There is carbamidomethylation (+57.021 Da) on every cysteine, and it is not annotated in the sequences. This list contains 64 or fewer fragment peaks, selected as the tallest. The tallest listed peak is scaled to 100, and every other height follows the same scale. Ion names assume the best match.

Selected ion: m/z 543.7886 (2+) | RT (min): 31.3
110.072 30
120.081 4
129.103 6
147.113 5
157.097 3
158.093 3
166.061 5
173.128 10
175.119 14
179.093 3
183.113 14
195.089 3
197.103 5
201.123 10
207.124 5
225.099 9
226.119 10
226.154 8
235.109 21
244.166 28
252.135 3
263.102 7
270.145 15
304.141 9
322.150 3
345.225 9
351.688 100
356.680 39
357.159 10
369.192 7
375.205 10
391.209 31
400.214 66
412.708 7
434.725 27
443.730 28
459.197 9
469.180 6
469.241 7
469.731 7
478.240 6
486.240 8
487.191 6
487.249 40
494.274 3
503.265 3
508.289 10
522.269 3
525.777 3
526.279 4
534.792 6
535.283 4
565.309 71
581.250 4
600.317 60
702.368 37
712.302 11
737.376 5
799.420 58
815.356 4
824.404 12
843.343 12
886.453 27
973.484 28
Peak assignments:
110.072	imm H
158.093	y1-NH3
173.128	a2
175.119	y1
183.113	b2-H2O
195.089	internal HG
201.123	b2
270.145	b3-H2O
304.141	internal SPH-H2O
322.150	internal SPH
345.225	y3
351.688	y6++
400.214	y7++
434.725	y8-H2O++
443.730	y8++
478.240	y9-H2O++
487.249	y9++
494.274	a5
508.289	y4
522.269	b5
565.309	y5
702.368	y6
799.420	y7
886.453	y8
973.484	y9
Possible sequences:
1. ISSPHGYGIR, 99%
Monoisotopic mass: 1085.5618 Da; Precursor mass error: +0.8 ppm; Explained intensity: 61%; Protein match: DDB1- and CUL4-associated factor 10 (DCAF10, Q5QP82); Protein positions: 487-496; Taxon: Homo sapiens

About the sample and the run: Source organism: Homo sapiens. Fragmentation mode: HCD.